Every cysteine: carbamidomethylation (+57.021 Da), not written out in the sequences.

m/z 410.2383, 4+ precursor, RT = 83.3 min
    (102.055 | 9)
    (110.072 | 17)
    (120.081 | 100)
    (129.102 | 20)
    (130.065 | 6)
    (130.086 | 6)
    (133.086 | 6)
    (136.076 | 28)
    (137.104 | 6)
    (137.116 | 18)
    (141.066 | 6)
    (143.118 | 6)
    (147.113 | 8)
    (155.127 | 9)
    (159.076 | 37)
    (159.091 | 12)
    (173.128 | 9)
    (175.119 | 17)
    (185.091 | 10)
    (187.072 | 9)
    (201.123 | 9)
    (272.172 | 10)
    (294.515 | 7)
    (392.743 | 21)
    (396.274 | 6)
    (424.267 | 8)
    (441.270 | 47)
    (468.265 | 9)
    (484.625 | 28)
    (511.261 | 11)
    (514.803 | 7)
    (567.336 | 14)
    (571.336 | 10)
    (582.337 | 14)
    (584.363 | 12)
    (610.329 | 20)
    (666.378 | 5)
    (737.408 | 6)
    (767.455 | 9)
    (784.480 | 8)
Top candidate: DAPRAVFPSIVGRPR
How sure: confident, 99%
Other candidates: none close
Mass error: +4.8 ppm; Intensity explained: 71%; Cleavages seen: 8 of 14; Stretches of unproven order: D1-A2, P3-A5, S9-I10, V11-R13
Ions assigned:
120.081 → immonium F
159.076 → a2
173.128 → int SI-CO
175.119 → y1
185.091 → int PS
187.072 → b2
201.123 → int SI
272.172 → y2
294.515 → y8+++
392.743 → y7++
424.267 → int PRAV
441.270 → y8++
468.265 → y4-NH3
484.625 → y13+++
511.261 → b5
514.803 → y9++
567.336 → y5-NH3
571.336 → int PRAVF
582.337 → a6
584.363 → y5
610.329 → b6
767.455 → y7-NH3
784.480 → y7

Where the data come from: The biological source of the sample is Homo sapiens. Sample conditions: material: breast tumour tissue (FFPE) spiked with super-SILAC mix. Spectra were acquired by HCD fragmentation.